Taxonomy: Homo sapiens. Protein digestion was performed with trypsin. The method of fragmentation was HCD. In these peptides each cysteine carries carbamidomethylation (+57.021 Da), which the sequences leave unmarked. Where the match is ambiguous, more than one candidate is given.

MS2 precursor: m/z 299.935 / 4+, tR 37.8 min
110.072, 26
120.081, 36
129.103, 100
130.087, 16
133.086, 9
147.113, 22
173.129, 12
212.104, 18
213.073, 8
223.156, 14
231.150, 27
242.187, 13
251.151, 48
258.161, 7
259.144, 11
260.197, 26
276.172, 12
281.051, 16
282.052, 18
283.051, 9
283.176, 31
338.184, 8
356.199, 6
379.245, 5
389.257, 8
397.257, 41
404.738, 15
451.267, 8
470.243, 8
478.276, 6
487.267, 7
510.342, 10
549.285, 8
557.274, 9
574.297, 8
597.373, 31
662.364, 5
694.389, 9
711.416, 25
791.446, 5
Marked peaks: Imm-H at 110.07, Imm-F at 120.08, y1-H2O at 129.10, y1-NH3 at 130.09, y1 at 147.11, PN internal at 212.10, LH-CO internal at 223.16, b2 at 242.19, LH internal at 251.15, y2 at 260.20, KF internal at 276.17, SLH internal at 338.18, y3-H2O at 379.25, b3 at 389.26, y3 at 397.26, y7²⁺ at 404.74, SLHL internal at 451.27, y8²⁺ at 478.28, KFPN internal at 487.27, y4 at 510.34, y5 at 597.37, PNSLHL internal at 662.36, y6-NH3 at 694.39, y6 at 711.42, y7-NH3 at 791.45
Interpretation: IKFPNSLHLK (confidence 99%)
Order taken from the database: I1-K2